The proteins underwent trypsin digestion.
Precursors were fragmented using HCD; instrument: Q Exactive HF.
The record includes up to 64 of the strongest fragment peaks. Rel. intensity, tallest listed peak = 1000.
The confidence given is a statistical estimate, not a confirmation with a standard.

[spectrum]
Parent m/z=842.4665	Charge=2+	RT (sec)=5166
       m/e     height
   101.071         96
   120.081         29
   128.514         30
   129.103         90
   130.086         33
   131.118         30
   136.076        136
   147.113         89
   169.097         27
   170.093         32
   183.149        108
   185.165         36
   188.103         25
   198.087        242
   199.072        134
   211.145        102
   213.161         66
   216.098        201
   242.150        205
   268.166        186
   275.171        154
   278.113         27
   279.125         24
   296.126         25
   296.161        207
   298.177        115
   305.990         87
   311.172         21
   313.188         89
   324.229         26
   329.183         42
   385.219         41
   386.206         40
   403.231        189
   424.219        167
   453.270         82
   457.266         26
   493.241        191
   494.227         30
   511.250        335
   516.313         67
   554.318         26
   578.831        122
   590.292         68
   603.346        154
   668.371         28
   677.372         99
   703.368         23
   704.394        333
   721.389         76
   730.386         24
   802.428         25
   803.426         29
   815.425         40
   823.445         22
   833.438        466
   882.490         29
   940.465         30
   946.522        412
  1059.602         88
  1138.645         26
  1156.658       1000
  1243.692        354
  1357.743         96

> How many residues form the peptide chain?
Number of residues: 16.

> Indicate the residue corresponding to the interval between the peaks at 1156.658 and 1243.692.
For a gap of 87.034, the match is serine (S), with residue mass 87.032.

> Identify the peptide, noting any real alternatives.
QAIQSPLLETSIQGAK (firm)

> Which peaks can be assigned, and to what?
* 147.113 = y1
* 275.171 = y3
* 403.231 = y4
* 516.313 = y5
* 603.346 = y6
* 704.394 = y7
* 833.438 = y8
* 946.522 = y9
* 1059.602 = y10
* 1156.658 = y11
* 578.831 = y11++
* 1243.692 = y12
* 313.188 = b3
* 129.103 = y1-H2O
* 130.086 = y1-NH3
* 385.219 = y4-H2O
* 386.206 = y4-NH3
* 815.425 = y8-H2O
* 1138.645 = y11-H2O
* 677.372 = y13-H2O++
* 296.161 = b3-NH3
* 424.219 = b4-NH3
* 511.250 = b5-NH3
* 721.389 = b7-NH3
* 101.071 = a1
* 183.149 = int PL-CO
* 188.103 = int QS-CO
* 198.087 = int QS-H2O
* 211.145 = int PL
* 216.098 = int QS
* 242.150 = int IQ
* 298.177 = int SPL
* 311.172 = int IQS-H2O
* 324.229 = int PLL
* 329.183 = int IQS
* 453.270 = int PLLE
* 457.266 = int LLET
* 554.318 = int PLLET

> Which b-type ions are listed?
b3.

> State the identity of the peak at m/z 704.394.
At m/z 704.394: y7, corresponding to the last 7 residues (TSIQGAK), charge 1+.

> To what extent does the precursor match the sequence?
Theoretical m/z 842.4674; mass error -1.1 ppm.

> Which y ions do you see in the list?
y1, y3, y4, y5, y6, y7, y8, y9, y10, y11 and y12.